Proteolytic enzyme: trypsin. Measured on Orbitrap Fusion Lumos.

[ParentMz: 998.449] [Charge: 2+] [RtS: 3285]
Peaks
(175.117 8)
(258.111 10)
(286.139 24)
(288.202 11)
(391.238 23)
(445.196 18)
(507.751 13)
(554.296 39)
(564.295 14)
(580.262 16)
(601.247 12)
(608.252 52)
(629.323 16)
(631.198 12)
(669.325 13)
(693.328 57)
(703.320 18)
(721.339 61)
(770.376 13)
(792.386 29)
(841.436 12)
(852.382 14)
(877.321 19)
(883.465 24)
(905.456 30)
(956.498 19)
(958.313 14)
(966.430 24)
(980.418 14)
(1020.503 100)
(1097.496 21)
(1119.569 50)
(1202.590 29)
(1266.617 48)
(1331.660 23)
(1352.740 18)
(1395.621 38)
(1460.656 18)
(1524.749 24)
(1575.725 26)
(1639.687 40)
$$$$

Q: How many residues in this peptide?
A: Residue count: 17.

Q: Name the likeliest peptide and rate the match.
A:
1. VDAADEEM(ox)VDLVEM(ox)EIR: secure, 99%

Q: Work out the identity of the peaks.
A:
175.12	y1
286.14	b3
288.20	y2
601.25	b6
629.32	y5-CH4SO
693.33	y5
792.39	y6
877.32	b8
956.50	y8-CH4SO
1020.50	y8
1119.57	y9
1266.62	y10
1575.73	y13-CH4SO
1639.69	y13